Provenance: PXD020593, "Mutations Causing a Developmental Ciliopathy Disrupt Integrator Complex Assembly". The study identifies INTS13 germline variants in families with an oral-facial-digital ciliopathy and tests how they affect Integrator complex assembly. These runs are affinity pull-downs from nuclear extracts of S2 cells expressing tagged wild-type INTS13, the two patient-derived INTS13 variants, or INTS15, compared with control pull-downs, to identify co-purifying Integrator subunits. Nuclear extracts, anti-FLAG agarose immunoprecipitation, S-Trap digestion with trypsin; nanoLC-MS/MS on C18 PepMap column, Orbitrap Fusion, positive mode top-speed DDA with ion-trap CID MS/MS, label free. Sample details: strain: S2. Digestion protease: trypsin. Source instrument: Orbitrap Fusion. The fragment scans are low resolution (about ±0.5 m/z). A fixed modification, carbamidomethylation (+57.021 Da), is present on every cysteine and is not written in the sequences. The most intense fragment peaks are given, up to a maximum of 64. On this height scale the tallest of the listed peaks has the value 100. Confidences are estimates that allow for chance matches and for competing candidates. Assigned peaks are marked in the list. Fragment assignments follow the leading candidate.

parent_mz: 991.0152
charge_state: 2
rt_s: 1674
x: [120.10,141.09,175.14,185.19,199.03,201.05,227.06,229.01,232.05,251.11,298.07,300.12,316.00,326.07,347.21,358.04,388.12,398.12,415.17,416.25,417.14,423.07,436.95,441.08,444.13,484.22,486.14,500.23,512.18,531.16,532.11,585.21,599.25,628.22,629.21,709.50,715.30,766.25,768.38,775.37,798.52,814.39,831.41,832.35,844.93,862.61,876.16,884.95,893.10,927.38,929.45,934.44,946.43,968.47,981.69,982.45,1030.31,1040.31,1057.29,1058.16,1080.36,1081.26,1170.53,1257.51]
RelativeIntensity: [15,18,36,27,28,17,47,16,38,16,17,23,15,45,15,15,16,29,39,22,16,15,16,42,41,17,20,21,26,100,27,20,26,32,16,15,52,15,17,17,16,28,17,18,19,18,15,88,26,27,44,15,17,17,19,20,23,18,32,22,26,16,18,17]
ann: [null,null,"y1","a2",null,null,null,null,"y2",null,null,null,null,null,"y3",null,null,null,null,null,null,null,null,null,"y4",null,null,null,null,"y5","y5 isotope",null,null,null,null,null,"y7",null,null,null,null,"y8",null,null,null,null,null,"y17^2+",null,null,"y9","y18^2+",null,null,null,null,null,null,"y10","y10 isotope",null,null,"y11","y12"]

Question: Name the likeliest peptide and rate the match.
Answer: IVPEVDASIQDVAISPDGR (confident, 99%)